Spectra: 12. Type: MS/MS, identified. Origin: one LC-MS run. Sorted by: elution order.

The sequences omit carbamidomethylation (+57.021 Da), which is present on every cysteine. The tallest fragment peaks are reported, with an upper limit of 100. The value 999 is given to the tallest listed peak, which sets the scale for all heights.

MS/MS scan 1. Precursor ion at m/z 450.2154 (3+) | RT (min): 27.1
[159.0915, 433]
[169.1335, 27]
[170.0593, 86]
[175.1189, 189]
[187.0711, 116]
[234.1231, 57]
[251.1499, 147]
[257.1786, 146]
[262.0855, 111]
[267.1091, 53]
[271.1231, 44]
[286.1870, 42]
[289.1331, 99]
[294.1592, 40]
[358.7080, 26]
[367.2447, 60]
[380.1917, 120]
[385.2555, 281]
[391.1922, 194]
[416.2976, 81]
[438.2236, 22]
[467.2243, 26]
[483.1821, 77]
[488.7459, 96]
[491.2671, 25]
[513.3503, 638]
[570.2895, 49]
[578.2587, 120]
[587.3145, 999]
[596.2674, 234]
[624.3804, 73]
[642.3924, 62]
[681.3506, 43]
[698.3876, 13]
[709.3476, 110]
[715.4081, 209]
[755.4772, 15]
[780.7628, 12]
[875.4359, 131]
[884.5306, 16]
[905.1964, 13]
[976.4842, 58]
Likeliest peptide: GEWTCKPVSER 99%
Peak annotations:
587.3145 → y5+
159.0915 → imm. W
715.4081 → y6+
391.1922 → y3+
175.1189 → y1+
875.4359 → y7+
187.0711 → b2+
262.0855 → internal TC
289.1331 → internal CK
488.7459 → y8++
976.4842 → y8+
570.2895 → y5-NH3+
294.1592 → y5++
438.2236 → y7++
698.3876 → y6-NH3+
Probable second peptide in the scan: LHESELEPIRK/3 at m/z 450.92, with b2+ 251.1499, b3+ 380.1917, y3+ 416.2976, b4+ 467.2243, y4+ 513.3503, b5+ 596.2674, y5+ 642.3924, b6+ 709.3476, y6+ 755.4772

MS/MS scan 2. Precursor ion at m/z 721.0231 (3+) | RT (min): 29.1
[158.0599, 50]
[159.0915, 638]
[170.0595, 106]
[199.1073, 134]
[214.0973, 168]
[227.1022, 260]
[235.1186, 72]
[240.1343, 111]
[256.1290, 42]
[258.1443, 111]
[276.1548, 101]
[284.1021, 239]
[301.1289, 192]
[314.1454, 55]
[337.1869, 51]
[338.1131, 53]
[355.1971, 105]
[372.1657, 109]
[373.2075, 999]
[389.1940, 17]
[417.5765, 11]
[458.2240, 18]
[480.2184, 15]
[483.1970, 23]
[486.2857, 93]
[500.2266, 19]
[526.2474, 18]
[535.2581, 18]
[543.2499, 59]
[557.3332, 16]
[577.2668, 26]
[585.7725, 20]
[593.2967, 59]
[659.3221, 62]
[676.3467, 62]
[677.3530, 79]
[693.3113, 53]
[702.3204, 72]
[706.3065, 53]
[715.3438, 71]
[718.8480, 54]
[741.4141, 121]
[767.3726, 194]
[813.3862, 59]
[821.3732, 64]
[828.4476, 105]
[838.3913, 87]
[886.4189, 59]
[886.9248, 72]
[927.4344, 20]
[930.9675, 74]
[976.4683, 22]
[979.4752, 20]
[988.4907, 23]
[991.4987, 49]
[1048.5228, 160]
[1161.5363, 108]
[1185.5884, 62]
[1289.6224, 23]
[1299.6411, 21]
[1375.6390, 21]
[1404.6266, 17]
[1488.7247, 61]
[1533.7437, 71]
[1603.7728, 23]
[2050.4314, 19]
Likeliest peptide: WNAQKPHNHGYSPSALPEK 99%
Peak annotations:
373.2075 → y3+
159.0915 → imm. W
227.1022 → internal PE
284.1021 → b2-NH3+
767.3726 → y14++
301.1289 → b2+
1048.5228 → y10+
199.1073 → internal PE-CO
741.4141 → y7+
258.1443 → y2-H2O+
372.1657 → b3+
355.1971 → y3-H2O+
828.4476 → y8+
276.1548 → y2+
486.2857 → y4+
838.3913 → b15++
930.9675 → y17++
702.3204 → b12-NH3++
235.1186 → internal PH
886.9248 → y16-NH3++
1533.7437 → y14+
715.3438 → parent-NH3+++
1185.5884 → y11+
886.4189 → b16-NH3++
593.2967 → y11++
314.1454 → internal NAQ
718.8480 → y13++
706.3065 → internal PHNHGY
991.4987 → y9+
256.1290 → internal PSA
577.2668 → b10-NH3++
483.1970 → b4-NH3+
976.4683 → b8+
1299.6411 → y12+
979.4752 → y18-NH3++
585.7725 → b10++
500.2266 → b4+
557.3332 → y5+

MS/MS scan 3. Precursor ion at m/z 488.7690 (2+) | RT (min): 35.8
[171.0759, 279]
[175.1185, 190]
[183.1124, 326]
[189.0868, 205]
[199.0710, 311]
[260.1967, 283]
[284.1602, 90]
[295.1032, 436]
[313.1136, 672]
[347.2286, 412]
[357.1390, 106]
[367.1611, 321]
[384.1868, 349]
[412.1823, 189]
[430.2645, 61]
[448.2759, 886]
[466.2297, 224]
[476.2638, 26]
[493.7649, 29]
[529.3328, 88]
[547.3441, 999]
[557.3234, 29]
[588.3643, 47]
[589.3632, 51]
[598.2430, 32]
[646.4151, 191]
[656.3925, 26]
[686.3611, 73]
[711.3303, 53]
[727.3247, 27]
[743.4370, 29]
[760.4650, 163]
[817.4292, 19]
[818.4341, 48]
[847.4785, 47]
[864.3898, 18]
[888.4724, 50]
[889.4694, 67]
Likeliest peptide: ESNVVTSLK 99%
Peak annotations:
547.3441 → y5+
448.2759 → y4+
313.1136 → b3-H2O+
347.2286 → y3+
199.0710 → b2-H2O+
260.1967 → y2+
189.0868 → a2+
646.4151 → y6+
412.1823 → b4-H2O+
529.3328 → y5-H2O+
430.2645 → y4-H2O+

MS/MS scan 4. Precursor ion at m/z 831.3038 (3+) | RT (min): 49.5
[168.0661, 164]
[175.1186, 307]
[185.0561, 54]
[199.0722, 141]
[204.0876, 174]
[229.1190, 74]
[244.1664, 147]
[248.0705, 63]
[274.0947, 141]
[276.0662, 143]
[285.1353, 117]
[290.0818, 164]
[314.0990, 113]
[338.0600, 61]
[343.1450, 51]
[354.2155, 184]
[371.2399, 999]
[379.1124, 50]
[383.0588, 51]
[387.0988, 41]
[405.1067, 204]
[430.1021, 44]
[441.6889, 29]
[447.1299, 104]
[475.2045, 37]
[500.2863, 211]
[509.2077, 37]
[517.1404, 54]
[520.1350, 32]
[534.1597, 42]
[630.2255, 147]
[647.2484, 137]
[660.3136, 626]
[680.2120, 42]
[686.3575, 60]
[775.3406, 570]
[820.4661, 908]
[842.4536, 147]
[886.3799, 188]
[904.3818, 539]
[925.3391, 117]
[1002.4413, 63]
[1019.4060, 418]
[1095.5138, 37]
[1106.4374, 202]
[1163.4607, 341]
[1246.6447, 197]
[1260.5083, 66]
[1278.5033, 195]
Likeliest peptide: LSCNGDYDCEDGSDEDCEPVR 99%
Peak annotations:
371.2399 → y3+
660.3136 → y5+
775.3406 → y6+
904.3818 → y7+
1019.4060 → y8+
1163.4607 → y10+
175.1186 → y1+
500.2863 → y4+
405.1067 → internal DCE
1106.4374 → y9+
1278.5033 → y11+
886.3799 → y7-H2O+
354.2155 → y3-NH3+
290.0818 → internal CE
630.2255 → b6-NH3+
276.0662 → internal DC
647.2484 → b6+
925.3391 → b8+
447.1299 → internal CNGD
248.0705 → internal SC
343.1450 → b3-H2O+
387.0988 → internal DCE-H2O
475.2045 → b4+
520.1350 → internal DCED

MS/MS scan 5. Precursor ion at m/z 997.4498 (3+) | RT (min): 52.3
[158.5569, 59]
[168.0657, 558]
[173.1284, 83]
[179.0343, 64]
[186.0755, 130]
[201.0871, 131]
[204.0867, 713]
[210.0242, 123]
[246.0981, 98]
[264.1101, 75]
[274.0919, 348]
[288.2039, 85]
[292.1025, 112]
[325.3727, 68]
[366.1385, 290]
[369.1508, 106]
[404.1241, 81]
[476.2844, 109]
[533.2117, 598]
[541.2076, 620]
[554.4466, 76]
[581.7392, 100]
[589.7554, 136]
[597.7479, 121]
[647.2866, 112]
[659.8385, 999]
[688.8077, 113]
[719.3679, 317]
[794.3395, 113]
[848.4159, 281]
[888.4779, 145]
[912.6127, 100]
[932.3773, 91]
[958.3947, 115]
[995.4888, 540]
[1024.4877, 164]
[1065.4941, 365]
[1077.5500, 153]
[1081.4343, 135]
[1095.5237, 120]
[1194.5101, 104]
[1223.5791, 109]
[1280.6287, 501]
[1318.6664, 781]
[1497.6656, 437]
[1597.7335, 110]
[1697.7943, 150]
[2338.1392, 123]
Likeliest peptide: GSHSHGM(ox)GGQEIVTVNCEVFENENSKK 90%
Peak annotations:
541.2076 → b11++
995.4888 → y8+
1497.6656 → y12+
719.3679 → y6+
848.4159 → y7+
1697.7943 → y14+
597.7479 → b12++
688.8077 → b14-H2O++
647.2866 → b13++
476.2844 → y4+
1223.5791 → y10+
369.1508 → b4+
1194.5101 → b12+
404.1241 → internal NCE
264.1101 → b3-H2O+

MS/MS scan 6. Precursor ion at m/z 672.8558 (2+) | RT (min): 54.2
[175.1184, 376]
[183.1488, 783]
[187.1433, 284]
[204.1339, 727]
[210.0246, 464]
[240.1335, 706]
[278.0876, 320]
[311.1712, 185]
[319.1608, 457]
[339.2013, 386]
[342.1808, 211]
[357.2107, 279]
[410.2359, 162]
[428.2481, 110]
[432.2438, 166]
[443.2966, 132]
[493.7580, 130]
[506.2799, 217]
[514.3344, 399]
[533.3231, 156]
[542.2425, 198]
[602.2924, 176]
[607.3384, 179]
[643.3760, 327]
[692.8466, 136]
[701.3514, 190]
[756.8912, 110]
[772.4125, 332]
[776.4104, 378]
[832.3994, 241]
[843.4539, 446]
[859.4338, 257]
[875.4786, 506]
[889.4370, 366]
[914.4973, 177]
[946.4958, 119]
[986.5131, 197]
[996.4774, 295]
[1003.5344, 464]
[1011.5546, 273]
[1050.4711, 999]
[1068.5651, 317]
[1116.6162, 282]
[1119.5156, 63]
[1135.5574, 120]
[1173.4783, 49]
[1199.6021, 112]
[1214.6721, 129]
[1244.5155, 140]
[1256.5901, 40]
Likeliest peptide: MPLQVNEVMKR 90%
Peak annotations:
875.4786 → y7+
1003.5344 → y8+
339.2013 → internal PLQ
776.4104 → y6+
175.1184 → y1+
1116.6162 → y9+
342.1808 → b3+
986.5131 → y8-NH3+
607.3384 → y10++
533.3231 → y4+
493.7580 → y8-NH3++

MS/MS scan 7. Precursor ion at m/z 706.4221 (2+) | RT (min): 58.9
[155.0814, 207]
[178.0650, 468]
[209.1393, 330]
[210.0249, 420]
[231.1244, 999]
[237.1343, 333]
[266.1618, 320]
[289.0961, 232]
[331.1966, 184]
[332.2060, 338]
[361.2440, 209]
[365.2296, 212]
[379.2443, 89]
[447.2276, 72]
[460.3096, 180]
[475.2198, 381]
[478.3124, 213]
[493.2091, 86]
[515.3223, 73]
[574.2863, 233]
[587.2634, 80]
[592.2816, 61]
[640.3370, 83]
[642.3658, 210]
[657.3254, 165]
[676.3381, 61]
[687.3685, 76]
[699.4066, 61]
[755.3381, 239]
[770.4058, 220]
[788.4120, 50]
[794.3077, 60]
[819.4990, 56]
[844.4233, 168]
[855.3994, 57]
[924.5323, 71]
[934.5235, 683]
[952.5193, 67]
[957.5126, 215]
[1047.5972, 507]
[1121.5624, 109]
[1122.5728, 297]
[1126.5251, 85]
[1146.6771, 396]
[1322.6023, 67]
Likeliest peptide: KHVLPTFEVTLK 99%
Peak annotations:
934.5235 → y8+
1047.5972 → y9+
1146.6771 → y10+
475.2198 → internal PTFE
266.1618 → b2+
574.2863 → internal PTFEV
478.3124 → b4+
365.2296 → b3+
642.3658 → y11++
361.2440 → y3+
460.3096 → y4+
924.5323 → a8+
952.5193 → b8+

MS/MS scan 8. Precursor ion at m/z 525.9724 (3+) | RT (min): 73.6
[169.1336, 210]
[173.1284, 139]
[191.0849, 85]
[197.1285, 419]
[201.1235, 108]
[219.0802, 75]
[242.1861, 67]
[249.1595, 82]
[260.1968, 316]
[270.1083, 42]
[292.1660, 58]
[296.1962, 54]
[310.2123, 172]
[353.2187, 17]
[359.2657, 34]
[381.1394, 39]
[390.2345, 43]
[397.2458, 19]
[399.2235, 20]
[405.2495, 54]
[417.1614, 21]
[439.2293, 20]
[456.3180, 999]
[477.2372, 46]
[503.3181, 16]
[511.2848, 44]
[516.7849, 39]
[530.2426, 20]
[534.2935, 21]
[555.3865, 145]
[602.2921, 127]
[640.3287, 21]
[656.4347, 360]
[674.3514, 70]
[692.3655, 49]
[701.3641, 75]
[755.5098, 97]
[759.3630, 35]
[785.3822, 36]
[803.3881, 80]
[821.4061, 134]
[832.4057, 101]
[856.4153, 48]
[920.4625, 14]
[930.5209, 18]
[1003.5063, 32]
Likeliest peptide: YKLEGTEVTVPVIK 99%
Peak annotations:
456.3180 → y4+
197.1285 → internal VP
656.4347 → y6+
260.1968 → y2+
169.1336 → internal VP-CO
310.2123 → internal PVI
555.3865 → y5+
173.1284 → internal VT-CO
821.4061 → b7+
201.1235 → internal VT
755.5098 → y7+
803.3881 → b7-H2O+
674.3514 → b6-H2O+
242.1861 → y2-H2O+
292.1660 → b2+
405.2495 → b3+
296.1962 → internal VPV
692.3655 → b6+
359.2657 → y3+
1003.5063 → b9-H2O+
534.2935 → b4+
417.1614 → internal EGTE
397.2458 → internal VTVP

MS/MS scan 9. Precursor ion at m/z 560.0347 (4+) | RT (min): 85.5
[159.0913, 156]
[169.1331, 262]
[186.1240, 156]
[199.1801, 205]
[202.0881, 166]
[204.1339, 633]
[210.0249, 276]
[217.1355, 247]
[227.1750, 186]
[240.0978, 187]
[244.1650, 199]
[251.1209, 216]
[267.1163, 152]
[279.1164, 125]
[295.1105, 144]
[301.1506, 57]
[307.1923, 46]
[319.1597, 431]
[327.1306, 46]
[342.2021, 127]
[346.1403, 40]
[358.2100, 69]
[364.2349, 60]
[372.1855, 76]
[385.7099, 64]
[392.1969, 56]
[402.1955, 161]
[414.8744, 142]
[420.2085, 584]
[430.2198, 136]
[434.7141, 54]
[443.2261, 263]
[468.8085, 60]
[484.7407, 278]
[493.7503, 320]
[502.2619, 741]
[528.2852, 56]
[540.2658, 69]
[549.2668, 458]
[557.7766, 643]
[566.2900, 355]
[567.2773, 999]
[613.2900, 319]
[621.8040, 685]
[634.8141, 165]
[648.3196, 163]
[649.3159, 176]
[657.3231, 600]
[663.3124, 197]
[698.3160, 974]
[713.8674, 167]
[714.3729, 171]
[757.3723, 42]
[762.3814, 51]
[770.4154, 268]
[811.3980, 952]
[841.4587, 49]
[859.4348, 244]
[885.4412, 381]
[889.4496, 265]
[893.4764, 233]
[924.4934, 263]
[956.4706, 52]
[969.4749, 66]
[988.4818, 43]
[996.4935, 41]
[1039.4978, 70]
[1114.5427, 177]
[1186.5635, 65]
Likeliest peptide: KRNELEDTQQAIIMFTDGK 99%
Peak annotations:
567.2773 → y5+
698.3160 → y6+
811.3980 → y7+
621.8040 → b10++
557.7766 → b9++
204.1339 → y2+
657.3231 → b11++
420.2085 → y4+
549.2668 → y5-H2O+
319.1597 → y3+
885.4412 → b7+
493.7503 → b8++
613.2900 → b10-NH3++
484.7407 → b8-H2O++
770.4154 → b6+
443.2261 → b7++
924.4934 → y8+
251.1209 → internal MF-CO
199.1801 → internal II-CO
227.1750 → internal II
1114.5427 → b9+
714.3729 → b12++ M+1
713.8674 → b12++
648.3196 → b11-H2O++
402.1955 → y4-H2O+
186.1240 → y2-H2O+
414.8744 → b10+++
279.1164 → internal MF
372.1855 → b9+++
969.4749 → b8-NH3+
385.7099 → b6++
301.1506 → y3-H2O+
528.2852 → b4+
392.1969 → internal IMF
434.7141 → b7-NH3++

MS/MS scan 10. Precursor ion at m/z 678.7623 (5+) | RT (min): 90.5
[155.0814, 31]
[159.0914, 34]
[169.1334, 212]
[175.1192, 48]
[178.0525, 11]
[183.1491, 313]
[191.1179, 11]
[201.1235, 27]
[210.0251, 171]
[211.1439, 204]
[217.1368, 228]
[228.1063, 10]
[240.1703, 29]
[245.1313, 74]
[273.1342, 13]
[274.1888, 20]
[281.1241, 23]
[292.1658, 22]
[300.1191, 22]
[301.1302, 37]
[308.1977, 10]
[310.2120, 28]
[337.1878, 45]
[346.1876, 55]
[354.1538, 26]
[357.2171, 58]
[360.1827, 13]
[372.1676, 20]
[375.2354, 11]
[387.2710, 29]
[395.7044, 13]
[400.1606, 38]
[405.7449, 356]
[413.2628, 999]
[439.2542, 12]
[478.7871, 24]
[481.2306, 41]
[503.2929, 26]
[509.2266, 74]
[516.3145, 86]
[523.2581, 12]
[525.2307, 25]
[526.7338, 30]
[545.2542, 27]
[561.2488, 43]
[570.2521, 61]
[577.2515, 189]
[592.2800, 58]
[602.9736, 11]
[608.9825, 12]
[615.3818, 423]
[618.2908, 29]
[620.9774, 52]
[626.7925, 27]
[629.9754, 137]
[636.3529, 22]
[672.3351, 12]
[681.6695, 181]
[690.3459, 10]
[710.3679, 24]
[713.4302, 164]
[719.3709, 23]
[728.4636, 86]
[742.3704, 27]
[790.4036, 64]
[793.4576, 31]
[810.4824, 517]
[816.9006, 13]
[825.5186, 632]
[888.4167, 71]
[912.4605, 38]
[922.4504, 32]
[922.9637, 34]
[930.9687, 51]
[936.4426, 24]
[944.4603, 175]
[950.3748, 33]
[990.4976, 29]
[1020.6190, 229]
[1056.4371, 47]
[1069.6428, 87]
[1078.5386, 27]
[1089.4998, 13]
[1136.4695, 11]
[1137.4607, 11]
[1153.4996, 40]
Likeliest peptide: HYAHPIAM(ox)DSLLTGHGGLPGISGAPLPPIQTVR 99%
Peak annotations:
810.4824 → y7+
405.7449 → y7++
1020.6190 → y9+
944.4603 → b18++
713.4302 → y6+
629.9754 → b18+++
509.2266 → b4+
790.4036 → b7+
570.2521 → b10++
357.2171 → y6++
592.2800 → b17+++
175.1192 → y1+
561.2488 → b10-H2O++
481.2306 → a4+
301.1302 → b2+
793.4576 → y7-NH3+
526.7338 → b9++
626.7925 → b11++
354.1538 → b3-H2O+
503.2929 → y4+
719.3709 → b6+
372.1676 → b3+
274.1888 → y2+
360.1827 → b6++
273.1342 → a2+
395.7044 → b7++
375.2354 → y3+
308.1977 → internal PLP

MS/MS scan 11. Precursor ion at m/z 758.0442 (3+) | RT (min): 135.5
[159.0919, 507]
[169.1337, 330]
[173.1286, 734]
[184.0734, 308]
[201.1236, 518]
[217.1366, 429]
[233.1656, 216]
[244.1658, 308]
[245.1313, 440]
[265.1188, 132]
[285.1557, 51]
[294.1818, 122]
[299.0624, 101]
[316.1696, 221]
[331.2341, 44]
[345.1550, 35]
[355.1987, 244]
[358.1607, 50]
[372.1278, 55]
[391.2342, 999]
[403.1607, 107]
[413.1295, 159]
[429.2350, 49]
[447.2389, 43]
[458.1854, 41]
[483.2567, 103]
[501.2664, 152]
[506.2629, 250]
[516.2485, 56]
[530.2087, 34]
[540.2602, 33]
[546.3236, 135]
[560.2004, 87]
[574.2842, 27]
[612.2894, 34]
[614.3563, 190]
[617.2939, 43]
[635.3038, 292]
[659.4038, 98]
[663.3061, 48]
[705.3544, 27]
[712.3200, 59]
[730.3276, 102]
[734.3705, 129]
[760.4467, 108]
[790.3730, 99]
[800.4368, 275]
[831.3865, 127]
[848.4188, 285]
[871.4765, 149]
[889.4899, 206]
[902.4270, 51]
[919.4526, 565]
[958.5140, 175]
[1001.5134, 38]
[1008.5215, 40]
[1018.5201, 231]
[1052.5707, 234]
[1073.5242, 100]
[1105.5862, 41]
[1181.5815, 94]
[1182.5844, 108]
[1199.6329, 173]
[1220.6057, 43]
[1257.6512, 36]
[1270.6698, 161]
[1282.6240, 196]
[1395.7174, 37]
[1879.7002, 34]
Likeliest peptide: SIVEEGDFITYVANVEDPFK 90%
Peak annotations:
391.2342 → y3+
173.1286 → a2+
919.4526 → y8+
201.1236 → b2+
635.3038 → y5+
848.4188 → y7+
506.2629 → y4+
1018.5201 → y9+
1282.6240 → y11+
265.1188 → internal TY
734.3705 → y6+
831.3865 → y7-NH3+
294.1818 → y2+
1182.5844 → y10+ M+1
730.3276 → b7+
1073.5242 → b10-H2O+
1181.5815 → y10+
712.3200 → b7-H2O+
285.1557 → internal VAN
902.4270 → y8-NH3+
358.1607 → internal VEE
429.2350 → b4+
617.2939 → y5-H2O+
458.1854 → internal NVED
1395.7174 → y12+

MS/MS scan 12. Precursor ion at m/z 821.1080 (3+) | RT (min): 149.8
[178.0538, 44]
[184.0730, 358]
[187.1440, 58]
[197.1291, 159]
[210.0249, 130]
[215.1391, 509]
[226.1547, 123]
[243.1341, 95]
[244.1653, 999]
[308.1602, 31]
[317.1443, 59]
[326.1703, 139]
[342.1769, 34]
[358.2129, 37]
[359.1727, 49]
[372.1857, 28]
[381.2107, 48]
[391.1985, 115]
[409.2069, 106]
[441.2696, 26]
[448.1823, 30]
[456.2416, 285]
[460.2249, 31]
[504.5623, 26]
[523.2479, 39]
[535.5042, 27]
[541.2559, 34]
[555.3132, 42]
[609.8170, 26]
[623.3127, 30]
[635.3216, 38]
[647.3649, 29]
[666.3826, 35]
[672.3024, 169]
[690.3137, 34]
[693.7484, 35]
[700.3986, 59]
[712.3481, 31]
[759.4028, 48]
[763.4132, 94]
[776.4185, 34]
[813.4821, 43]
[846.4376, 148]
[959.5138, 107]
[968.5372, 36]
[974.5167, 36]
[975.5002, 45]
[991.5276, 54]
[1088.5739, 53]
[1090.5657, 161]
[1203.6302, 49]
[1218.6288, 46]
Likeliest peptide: ELTTNMIIVDLKMLSGFVPDPK 90%
Peak annotations:
244.1653 → y2+
215.1391 → a2+
456.2416 → y4+
672.3024 → b6-H2O+
1090.5657 → y10+
197.1291 → internal VP
846.4376 → y8+
326.1703 → b3-H2O+
226.1547 → y2-H2O+
391.1985 → internal SGFV
959.5138 → y9+
409.2069 → internal VPDP
243.1341 → b2+
317.1443 → internal TTN
359.1727 → internal NMI
759.4028 → y7+
555.3132 → y5+
358.2129 → internal MII
666.3826 → y12++
541.2559 → b5-H2O+
690.3137 → b6+
460.2249 → internal TNMI
448.1823 → internal TTNM
441.2696 → internal IIVD

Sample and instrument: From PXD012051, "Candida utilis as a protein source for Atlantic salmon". The sample originates from Salmo salar. Plasma diluted to 40 µg protein, in-solution trypsin digestion, ZipTip C18 cleanup; nanoLC on 50 cm Acclaim PepMap C18 coupled to Q Exactive, DDA top-10 HCD, label-free MS1 quantification with MaxQuant. The sample: material: blood plasma. Proteins were proteolysed with trypsin. The experiment used Q Exactive as its mass spectrometer.